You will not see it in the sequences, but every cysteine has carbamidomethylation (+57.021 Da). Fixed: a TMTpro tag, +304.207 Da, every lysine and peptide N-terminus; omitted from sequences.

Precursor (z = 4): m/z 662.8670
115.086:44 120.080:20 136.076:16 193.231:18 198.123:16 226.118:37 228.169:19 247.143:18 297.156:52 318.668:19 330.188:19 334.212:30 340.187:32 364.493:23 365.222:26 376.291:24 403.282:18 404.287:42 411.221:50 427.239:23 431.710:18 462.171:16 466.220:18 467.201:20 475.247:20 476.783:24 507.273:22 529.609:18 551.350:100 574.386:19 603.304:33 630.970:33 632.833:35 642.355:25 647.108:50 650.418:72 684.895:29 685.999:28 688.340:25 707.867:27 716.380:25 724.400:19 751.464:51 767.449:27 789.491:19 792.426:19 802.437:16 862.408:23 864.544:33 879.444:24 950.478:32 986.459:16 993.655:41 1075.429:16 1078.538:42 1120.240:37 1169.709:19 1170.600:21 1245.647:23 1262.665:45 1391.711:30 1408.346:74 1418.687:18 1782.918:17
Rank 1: VFVTPQAPLEAIQAYLAGHYR
Confidence: 0.99
Modified residues: only the fixed ones
Molecular formula: C118[13C]7H191N29[15N]2O32
Calculated monoisotopic mass: 2647.4447 Da
Precursor mass error: -2.2 ppm
Share of listed intensity explained: 43%
Source protein: E3 ubiquitin-protein ligase RNF213 (RNF213, Q63HN8)
Organism: Homo sapiens
Precursor neutral mass: 2647.439 Da
Residues whose order the peaks leave open: P5-L9, A11-I12, A17-G18, H19-R21
What each peak is: 120.080 -> immonium F; 136.076 -> immonium Y; 297.156 -> PQA internal; 340.187 -> PLE internal; 376.291 -> a1; 404.287 -> b1; 411.221 -> APLE internal; 431.710 -> y7-NH3++; 475.247 -> y3; 551.350 -> b2; 603.304 -> y5; 650.418 -> b3; 716.380 -> y6; 751.464 -> b4; 792.426 -> y14-H2O++; 862.408 -> y7-NH3; 879.444 -> y7; 950.478 -> y8; 1078.538 -> y9; 1245.647 -> y11-NH3; 1262.665 -> y11; 1391.711 -> y12; 1782.918 -> y16-H2O

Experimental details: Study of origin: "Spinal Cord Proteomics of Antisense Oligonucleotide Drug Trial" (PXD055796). The origin of the sample is Homo sapiens. Sample details: run type: fraction series; material: spinal cord tissue; extract: high-pH reversed-phase peptide fraction; fraction: 49. The digest was prepared with trypsin. Instrument: Orbitrap Astral (fragmentation by HCD).